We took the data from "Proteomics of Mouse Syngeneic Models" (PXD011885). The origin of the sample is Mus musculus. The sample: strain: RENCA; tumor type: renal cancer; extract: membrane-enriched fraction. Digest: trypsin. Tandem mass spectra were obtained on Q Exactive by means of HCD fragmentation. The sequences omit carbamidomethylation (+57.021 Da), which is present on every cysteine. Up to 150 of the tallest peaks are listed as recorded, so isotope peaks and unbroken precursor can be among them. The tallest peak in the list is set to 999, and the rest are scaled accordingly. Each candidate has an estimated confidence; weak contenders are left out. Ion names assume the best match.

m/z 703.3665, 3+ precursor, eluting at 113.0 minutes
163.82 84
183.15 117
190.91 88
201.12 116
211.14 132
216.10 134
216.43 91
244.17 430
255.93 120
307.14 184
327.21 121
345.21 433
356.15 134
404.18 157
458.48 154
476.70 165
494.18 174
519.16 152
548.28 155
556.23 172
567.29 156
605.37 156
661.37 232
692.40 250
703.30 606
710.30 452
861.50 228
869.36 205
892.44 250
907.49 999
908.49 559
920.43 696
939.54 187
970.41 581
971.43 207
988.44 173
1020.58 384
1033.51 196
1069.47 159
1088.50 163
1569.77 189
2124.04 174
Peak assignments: 307.14 is y2 +CK | 548.28 is y4 +QL | 661.37 is y5 +I | 861.50 is y7 +SL | 710.30 is b5 | 404.18 is b6++ +P | 920.43 is b7 +L | 1033.51 is b8 +I
First choice: RETYCPLIVDSLIQLCK
Match probability: 0.90
Molecular formula: C92H154N24O28S2
Monoisotopic mass: 2107.0806 Da
Precursor error: -1.4 ppm
Intensity explained: 22%
Backbone bonds with an ion: 8 of 16
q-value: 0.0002
Source protein: Large ribosomal subunit protein mL37 (Mrpl37, Q921S7)
Protein's organism: Mus musculus
Probably co-isolated: FPEEEAPSTVLSQSLFTPK, 3+, precursor 703.03. Ions: 244.17 is y2 | 345.21 is y3 | 605.37 is y5 | 692.40 is y6 | 703.30 is b6 | 907.49 is y8